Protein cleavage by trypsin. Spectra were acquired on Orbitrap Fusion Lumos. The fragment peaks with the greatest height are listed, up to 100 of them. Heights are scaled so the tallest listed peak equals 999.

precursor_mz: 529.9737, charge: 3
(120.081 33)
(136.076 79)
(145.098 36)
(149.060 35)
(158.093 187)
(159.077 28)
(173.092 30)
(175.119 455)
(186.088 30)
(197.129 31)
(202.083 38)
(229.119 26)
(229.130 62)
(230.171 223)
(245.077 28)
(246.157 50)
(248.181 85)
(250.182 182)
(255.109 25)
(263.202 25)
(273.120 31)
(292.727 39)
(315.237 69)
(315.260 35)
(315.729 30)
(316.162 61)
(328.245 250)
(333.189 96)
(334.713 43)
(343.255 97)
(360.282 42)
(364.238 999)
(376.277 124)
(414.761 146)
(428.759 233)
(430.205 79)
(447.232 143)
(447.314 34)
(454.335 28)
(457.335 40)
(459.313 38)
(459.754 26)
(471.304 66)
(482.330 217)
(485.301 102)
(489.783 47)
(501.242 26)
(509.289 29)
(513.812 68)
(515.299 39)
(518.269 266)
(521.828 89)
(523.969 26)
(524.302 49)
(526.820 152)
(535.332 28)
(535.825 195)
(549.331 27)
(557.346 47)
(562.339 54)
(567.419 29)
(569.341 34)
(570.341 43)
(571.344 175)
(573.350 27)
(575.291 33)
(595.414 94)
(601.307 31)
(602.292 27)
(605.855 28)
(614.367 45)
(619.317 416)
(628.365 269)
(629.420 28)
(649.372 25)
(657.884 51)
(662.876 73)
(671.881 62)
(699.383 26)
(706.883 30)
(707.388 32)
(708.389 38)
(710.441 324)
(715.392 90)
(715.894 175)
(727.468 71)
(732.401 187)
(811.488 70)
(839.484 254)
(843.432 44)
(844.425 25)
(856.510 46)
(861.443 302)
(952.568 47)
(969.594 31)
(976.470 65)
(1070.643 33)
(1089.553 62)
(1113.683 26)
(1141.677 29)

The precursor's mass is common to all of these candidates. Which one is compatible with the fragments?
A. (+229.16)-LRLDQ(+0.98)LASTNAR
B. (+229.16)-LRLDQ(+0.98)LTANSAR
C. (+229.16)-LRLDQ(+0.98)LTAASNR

Option: B; peptide: (+229.16)-LRLDQ(+0.98)LTANSAR. Totals of matched b and y ions: 17 for A, 24 for B and 21 for C.

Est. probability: 0.99
Identified fragments: [(145.098, "internal TA-28"), (158.093, "y1-17"), (159.077, "internal SA"), (173.092, "internal TA"), (175.119, "y1"), (186.088, "internal AN"), (202.083, "internal NS"), (229.119, "internal LD"), (229.130, "y2-17"), (230.171, "whole tag"), (245.077, "internal DQ(+0.98)"), (246.157, "y2"), (250.182, "b2(2+)"), (255.109, "internal ANS-18"), (273.120, "internal ANS"), (315.260, "a1"), (316.162, "y3-17"), (333.189, "y3"), (343.255, "b1"), (364.238, "b4(2+)"), (428.759, "b5(2+)"), (430.205, "y4-17"), (447.232, "y4"), (482.330, "b2-17"), (485.301, "b6(2+)"), (501.242, "y5-17"), (518.269, "y5"), (523.969, "precursor-18(3+)"), (524.302, "precursor-17(3+)"), (526.820, "b7-18(2+)"), (535.825, "b7(2+)"), (562.339, "b8-18(2+)"), (571.344, "b8(2+)"), (595.414, "b3-17"), (601.307, "y6-18"), (602.292, "y6-17"), (619.317, "y6"), (628.365, "b9(2+)"), (662.876, "b10-18(2+)"), (671.881, "b10(2+)"), (710.441, "b4-17"), (727.468, "b4"), (732.401, "y7"), (839.484, "b5-17"), (843.432, "y8-18"), (844.425, "y8-17"), (856.510, "b5"), (861.443, "y8"), (952.568, "b6-17"), (969.594, "b6"), (976.470, "y9"), (1070.643, "b7"), (1089.553, "y10"), (1113.683, "a8"), (1141.677, "b8")]